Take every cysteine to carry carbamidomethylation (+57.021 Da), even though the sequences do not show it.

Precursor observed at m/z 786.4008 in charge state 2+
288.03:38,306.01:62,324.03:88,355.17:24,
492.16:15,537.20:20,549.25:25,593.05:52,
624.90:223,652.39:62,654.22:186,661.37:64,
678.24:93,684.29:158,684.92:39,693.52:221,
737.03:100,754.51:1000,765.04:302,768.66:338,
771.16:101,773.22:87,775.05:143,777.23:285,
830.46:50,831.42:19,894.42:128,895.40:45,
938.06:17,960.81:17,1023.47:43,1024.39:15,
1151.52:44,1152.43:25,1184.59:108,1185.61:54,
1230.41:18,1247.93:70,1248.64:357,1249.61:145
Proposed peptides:
* VSHPQEPM(ox)LTASPR(+6) (high, 99%)
Formula: C60[13C]6H108N20O22S | Theoretical neutral mass: 1570.7869 Da | Precursor error: +0.1 ppm | Protein: Carboxyl-terminal PDZ ligand of neuronal nitric oxide synthase protein (NOS1AP, O75052) | Residues: 255-268 | Precursor neutral mass: 1570.787 Da
Peak assignments: {"y11": 1248.64, "parent-H2O 2+": 777.23, "y11 2+": 624.90, "y12 2+": 693.52, "y12-H2O 2+": 684.29, "y11 13C": 1249.61, "b7": 775.05, "y8": 894.42, "y13 2+": 737.03, "b6": 678.24, "b3": 324.03, "b6-NH3": 661.37, "b3-H2O": 306.01, "y8 13C": 895.40, "y10": 1151.52, "y9": 1023.47, "b5": 549.25, "y10 13C": 1152.43, "y5": 537.20, "y9 13C": 1024.39}

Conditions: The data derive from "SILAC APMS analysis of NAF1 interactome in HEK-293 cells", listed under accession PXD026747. Organism of origin: Homo sapiens. Sample conditions: strain: Flp-In T-REx 293; material: cells; time: 3 h induction. Protein digestion was performed with trypsin. MS/MS acquired on LTQ Orbitrap Elite. Fragments were measured at unit resolution, so match them within 0.5 m/z.